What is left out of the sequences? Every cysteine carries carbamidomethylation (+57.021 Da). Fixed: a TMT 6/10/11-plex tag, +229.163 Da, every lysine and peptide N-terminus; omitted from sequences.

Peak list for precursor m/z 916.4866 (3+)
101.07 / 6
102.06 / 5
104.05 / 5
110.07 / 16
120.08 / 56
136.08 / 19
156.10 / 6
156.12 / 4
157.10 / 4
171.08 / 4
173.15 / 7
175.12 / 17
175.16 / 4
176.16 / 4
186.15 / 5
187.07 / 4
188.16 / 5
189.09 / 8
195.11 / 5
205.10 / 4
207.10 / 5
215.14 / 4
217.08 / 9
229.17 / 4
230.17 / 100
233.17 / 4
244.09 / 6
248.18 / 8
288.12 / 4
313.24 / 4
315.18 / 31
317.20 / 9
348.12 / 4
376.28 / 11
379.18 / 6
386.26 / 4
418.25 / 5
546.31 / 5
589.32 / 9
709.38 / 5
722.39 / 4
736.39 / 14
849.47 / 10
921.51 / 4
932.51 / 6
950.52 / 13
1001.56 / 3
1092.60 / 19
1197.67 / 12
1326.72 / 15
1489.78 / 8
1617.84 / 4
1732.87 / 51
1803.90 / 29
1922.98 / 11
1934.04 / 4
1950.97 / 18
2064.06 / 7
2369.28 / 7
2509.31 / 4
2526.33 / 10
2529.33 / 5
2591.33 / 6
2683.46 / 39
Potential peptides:
1. STGNFLTLTQAIDKFSADGM(ox)R | 0.90
Modifications: oxidation on M20
Molecular formula: C114[13C]8H197N29[15N]2O38S
Theoretical neutral mass: 2746.4366 Da
Share of listed intensity explained: 44%
Bonds covered: 8 of 20
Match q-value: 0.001
Protein: Leucine--tRNA ligase, cytoplasmic (LARS1, Q9P2J5)
Location: 720-740
Organism: Homo sapiens
Order not shown by the fragments: G3-N4, L8-D18, G19-M20
Matched peaks:
101.07 / 6 "immonium Q"
102.06 / 5 "unassigned"
104.05 / 5 "immonium M"
110.07 / 16 "unassigned"
120.08 / 56 "immonium F"
136.08 / 19 "unassigned"
156.10 / 6 "unassigned"
156.12 / 4 "unassigned"
157.10 / 4 "unassigned"
171.08 / 4 "unassigned"
173.15 / 7 "unassigned"
175.12 / 17 "y1"
175.16 / 4 "unassigned"
176.16 / 4 "unassigned"
186.15 / 5 "unassigned"
187.07 / 4 "unassigned"
188.16 / 5 "unassigned"
189.09 / 8 "unassigned"
195.11 / 5 "unassigned"
205.10 / 4 "unassigned"
207.10 / 5 "unassigned"
215.14 / 4 "unassigned"
217.08 / 9 "unassigned"
229.17 / 4 "unassigned"
230.17 / 100 "intact tag"
233.17 / 4 "unassigned"
244.09 / 6 "int(ADG)"
248.18 / 8 "unassigned"
288.12 / 4 "unassigned"
313.24 / 4 "unassigned"
315.18 / 31 "y3-CH4SO"
317.20 / 9 "b1"
348.12 / 4 "unassigned"
376.28 / 11 "unassigned"
379.18 / 6 "y3"
386.26 / 4 "unassigned"
418.25 / 5 "b2"
546.31 / 5 "unassigned"
589.32 / 9 "b4"
709.38 / 5 "unassigned"
722.39 / 4 "unassigned"
736.39 / 14 "b5"
849.47 / 10 "b6"
921.51 / 4 "unassigned"
932.51 / 6 "b7-H2O"
950.52 / 13 "b7"
1001.56 / 3 "unassigned"
1092.60 / 19 "y8-CH4SO"
1197.67 / 12 "unassigned"
1326.72 / 15 "unassigned"
1489.78 / 8 "unassigned"
1617.84 / 4 "unassigned"
1732.87 / 51 "unassigned"
1803.90 / 29 "unassigned"
1922.98 / 11 "unassigned"
1934.04 / 4 "unassigned"
1950.97 / 18 "unassigned"
2064.06 / 7 "unassigned"
2369.28 / 7 "b18"
2509.31 / 4 "unassigned"
2526.33 / 10 "unassigned"
2529.33 / 5 "unassigned"
2591.33 / 6 "unassigned"
2683.46 / 39 "unassigned"

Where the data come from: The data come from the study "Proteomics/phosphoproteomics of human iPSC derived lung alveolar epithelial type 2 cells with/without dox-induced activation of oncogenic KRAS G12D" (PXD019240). The sample is from Homo sapiens. Experimental condition: strain: iPSC line with NKX2-1 GFP and SFTPC tdTomato reporters; material: iPSC-derived alveolar epithelial type 2 cells; genotype: doxycycline-inducible KRAS G12D in AAVS1; extract: whole proteome; tmt mix: doxycycline vs vehicle. The protease here was trypsin. Acquisition was done on Q Exactive HF-X. Fragments with a clear isotope pattern were recalculated as singly charged ions.